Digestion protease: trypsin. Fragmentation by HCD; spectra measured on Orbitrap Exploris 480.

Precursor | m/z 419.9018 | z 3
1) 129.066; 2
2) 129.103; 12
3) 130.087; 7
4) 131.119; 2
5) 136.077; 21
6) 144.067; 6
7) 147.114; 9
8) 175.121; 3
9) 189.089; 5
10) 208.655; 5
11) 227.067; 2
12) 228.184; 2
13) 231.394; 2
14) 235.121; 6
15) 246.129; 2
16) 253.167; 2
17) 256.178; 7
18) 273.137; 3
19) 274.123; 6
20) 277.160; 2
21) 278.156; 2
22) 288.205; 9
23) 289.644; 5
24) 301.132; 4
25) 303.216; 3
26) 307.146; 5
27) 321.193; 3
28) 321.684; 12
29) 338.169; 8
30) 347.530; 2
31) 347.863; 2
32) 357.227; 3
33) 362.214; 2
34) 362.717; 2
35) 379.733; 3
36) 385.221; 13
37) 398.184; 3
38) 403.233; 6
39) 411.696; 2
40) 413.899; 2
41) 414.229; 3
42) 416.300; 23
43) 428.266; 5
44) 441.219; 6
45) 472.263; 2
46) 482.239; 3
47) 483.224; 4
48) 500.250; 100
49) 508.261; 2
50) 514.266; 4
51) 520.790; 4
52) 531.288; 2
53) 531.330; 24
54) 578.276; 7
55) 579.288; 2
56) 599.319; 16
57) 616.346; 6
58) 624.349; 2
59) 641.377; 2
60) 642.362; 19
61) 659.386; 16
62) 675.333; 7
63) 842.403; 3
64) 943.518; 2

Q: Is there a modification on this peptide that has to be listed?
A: No.

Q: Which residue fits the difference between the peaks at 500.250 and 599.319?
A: The residue mass of valine (V) is 99.068, which matches the gap of 99.069.

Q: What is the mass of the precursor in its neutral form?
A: Evaluating 3 × (m/z − 1.00728) gives 1256.684 Da.

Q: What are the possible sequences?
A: RVEDVQDLRK [99%]

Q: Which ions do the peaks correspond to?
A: 147.11 is y1; 303.22 is y2; 416.30 is y3; 208.66 is y3++; 531.33 is y4; 659.39 is y5; 379.73 is y6++; 256.18 is b2; 385.22 is b3; 500.25 is b4; 599.32 is b5; 842.40 is b7; 129.10 is y1-H2O; 130.09 is y1-NH3; 641.38 is y5-H2O; 642.36 is y5-NH3; 321.19 is y5-H2O++; 321.68 is y5-NH3++; 482.24 is b4-H2O; 483.22 is b4-NH3; 228.18 is a2; 357.23 is a3; 413.90 is prec-H2O+++; 414.23 is prec-NH3+++

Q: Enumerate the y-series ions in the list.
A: y1, y2, y3, y4, y5 and y6.

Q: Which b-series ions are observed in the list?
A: b2, b3, b4, b5 and b7.